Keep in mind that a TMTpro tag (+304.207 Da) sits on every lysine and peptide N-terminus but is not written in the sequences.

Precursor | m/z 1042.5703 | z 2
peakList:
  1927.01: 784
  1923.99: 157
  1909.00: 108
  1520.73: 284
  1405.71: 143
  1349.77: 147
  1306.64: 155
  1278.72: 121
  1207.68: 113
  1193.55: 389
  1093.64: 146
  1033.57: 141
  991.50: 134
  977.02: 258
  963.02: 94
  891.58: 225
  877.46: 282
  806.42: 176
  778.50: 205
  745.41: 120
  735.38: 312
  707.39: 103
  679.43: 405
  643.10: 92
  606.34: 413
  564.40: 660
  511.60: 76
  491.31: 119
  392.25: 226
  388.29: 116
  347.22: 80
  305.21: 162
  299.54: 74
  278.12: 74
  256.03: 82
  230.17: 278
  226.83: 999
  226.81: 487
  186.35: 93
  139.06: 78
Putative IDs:
  SVDEAANSDIVDKL, probability 0.99
Modified residues: only the fixed ones
Calculated monoisotopic mass: 2083.1294 Da
Precursor mass error: -1.6 ppm
Share of listed intensity explained: 58%
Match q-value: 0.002
Neutral mass: 2083.126 Da
Specificity: one end was not made by the enzyme
Assignments: y(2) (564.40), b(3) (606.34), y(3) (679.43), b(9) (1193.55), b(4) (735.38), b(12) (1520.73), b(6) (877.46), b(13)++ (977.02), b(1) (392.25), y(5) (891.58), y(4) (778.50), b(5) (806.42), tag ion (305.21), b(10) (1306.64), y(10) (1349.77), y(7) (1093.64), b(11) (1405.71), p-H2O++ (1033.57), b(7) (991.50), y(9) (1278.72), b(2) (491.31), y(8) (1207.68), a(4) (707.39)

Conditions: Proteins were digested with trypsin. Instrument of acquisition: Orbitrap Fusion Lumos.